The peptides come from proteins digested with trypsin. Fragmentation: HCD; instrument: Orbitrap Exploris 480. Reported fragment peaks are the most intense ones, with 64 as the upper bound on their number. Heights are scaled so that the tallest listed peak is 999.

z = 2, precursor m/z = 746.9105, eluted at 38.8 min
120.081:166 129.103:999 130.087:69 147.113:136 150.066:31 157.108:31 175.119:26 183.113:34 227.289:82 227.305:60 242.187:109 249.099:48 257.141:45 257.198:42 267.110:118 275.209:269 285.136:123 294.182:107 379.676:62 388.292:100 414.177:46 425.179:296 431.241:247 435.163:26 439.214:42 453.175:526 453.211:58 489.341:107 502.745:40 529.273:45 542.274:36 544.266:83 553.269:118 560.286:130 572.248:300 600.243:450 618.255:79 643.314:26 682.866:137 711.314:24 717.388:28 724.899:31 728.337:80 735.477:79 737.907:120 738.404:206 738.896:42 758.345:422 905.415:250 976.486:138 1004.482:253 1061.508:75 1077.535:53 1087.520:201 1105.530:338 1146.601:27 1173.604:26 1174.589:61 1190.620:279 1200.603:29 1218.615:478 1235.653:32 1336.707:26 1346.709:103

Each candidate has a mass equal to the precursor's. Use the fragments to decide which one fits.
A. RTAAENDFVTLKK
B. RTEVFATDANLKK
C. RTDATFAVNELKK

RTAAENDFVTLKK, choice A. Compare the matched b and y ions: 18 for A, 9 for B and 10 for C.

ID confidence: 99%
Peaks accounted for: y1 = 147.11, y2 = 275.21, y3 = 388.29, y4 = 489.34, y6 = 735.48, y12 = 1336.71, b5 = 529.27, b6 = 643.31, b7 = 758.35, b7(2+) = 379.68, b8 = 905.42, b8(2+) = 453.21, b9 = 1004.48, b9(2+) = 502.75, b10 = 1105.53, b10(2+) = 553.27, b11 = 1218.62, b12 = 1346.71, y1-18 = 129.10, y1-17 = 130.09, y2-18 = 257.20, b10-18 = 1087.52, b10-18(2+) = 544.27, b11-18 = 1200.60, a9 = 976.49, a10 = 1077.54, a11 = 1190.62, precursor-18(2+) = 737.91, precursor-17(2+) = 738.40, int LK = 242.19, imm F = 120.08